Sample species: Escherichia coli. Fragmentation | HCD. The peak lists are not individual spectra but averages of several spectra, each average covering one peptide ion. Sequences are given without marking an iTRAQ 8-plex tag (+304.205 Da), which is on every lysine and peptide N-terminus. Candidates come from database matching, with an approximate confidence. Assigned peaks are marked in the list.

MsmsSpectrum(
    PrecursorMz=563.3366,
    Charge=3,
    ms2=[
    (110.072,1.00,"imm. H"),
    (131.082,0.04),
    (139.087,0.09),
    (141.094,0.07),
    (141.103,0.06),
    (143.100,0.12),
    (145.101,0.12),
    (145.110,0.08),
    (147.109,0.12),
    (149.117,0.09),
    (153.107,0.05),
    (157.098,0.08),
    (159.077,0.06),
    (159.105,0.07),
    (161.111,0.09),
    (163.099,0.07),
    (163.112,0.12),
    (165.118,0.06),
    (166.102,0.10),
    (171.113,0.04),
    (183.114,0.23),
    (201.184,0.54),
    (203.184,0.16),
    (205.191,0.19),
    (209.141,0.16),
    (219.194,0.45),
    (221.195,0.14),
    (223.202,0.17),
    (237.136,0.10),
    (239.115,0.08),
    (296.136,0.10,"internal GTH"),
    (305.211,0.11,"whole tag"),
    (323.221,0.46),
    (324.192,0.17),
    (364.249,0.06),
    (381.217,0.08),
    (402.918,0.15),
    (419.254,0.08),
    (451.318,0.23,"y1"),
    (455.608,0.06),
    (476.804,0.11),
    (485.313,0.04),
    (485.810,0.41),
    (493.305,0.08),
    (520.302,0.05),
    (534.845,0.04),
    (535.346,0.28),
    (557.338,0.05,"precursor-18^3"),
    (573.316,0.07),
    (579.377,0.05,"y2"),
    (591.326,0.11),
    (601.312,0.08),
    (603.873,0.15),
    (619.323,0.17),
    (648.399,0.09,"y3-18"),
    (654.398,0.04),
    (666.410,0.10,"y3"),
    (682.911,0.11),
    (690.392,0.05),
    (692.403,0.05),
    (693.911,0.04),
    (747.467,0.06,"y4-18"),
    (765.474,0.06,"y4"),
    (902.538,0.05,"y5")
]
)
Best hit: Q[-17.0265]VLGTHVSQK, 99%
Elemental formula: C61[13C]14H126N20[15N]2O21
Monoisotopic mass: 1686.9878 Da
Protein: Alanine--tRNA ligase (alaS, P00957)
Residues: 576-585
Organism: Escherichia coli
Order not shown by the fragments: Q1-T5